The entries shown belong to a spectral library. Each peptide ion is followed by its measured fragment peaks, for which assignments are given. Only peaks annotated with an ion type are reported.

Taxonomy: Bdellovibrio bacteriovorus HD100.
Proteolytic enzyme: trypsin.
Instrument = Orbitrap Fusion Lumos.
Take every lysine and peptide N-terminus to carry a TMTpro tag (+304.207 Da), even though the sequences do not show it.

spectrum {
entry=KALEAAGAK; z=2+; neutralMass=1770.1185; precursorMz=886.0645
mz           INTENSITY    Annotation
--------------------------------------
305.214      47           whole tag
451.320      80           y1
522.356      33           y2
561.361      12           b5^2+
579.378      73           y3
650.414      43           y4
721.449      47           y5
737.516      100          b1
808.553      41           b2
832.478      16           y6-H2O
850.496      49           y6
877.062      42           prec-H2O^2+
921.632      48           b3
963.573      25           y7
1034.610     70           y8
1050.676     84           b4
1093.715     17           a5
1121.713     87           b5
1164.755     12           a6
1192.751     78           b6
1249.767     33           b7
1320.809     44           b8
}
Match confidence: almost certain